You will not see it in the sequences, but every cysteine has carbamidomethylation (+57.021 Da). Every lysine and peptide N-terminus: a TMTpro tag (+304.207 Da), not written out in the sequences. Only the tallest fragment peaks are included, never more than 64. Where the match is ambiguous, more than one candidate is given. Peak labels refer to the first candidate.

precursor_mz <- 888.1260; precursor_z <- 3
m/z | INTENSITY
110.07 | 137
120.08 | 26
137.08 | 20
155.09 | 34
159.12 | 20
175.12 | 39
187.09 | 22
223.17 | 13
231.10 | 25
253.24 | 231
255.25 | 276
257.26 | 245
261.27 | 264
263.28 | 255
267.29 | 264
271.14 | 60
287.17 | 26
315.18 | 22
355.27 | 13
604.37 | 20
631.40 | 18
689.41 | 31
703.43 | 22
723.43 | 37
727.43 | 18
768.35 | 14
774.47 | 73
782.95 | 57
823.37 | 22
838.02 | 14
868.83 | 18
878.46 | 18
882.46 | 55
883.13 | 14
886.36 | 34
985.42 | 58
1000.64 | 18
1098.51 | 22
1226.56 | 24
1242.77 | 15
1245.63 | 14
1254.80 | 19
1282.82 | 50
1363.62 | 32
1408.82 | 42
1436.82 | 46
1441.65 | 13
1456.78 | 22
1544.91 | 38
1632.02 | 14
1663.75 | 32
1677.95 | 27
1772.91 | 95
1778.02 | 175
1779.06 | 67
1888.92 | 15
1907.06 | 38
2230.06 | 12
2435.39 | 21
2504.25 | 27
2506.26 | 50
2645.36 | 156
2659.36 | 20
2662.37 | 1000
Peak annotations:
110.07 → immonium H
175.12 → y(1)
604.37 → b(3)
703.43 → b(4)
774.47 → b(5)
782.95 → b(12)++
823.37 → y(13)-NH3++
882.46 → precursor-NH3+++
886.36 → y(6)
985.42 → y(7)
1000.64 → b(7)
1098.51 → y(8)
1226.56 → y(9)
1363.62 → y(10)
1408.82 → a(11)
1436.82 → b(11)
1677.95 → b(13)
1888.92 → y(15)
2662.37 → precursor
Plausible peptides:
- LGEVALLQGNHQIVEMCYQR [99%]
Precursor error: -4.9 ppm
Bond coverage: 10 of 19
Protein: Coatomer subunit alpha (Copa, G3H7Y0)
Position in protein: 677-696
Protein's organism: Cricetulus griseus

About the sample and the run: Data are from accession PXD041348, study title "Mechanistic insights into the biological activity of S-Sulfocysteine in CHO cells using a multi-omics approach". The sample was taken from Cricetulus griseus. Sample details: run type: fraction series; strain: CHO-K1 GS; material: cells; extract: tryptic peptides, high pH reversed-phase fraction; fraction: fraction 3. Proteolysis: trypsin. Tandem mass spectra were obtained on timsTOF Pro.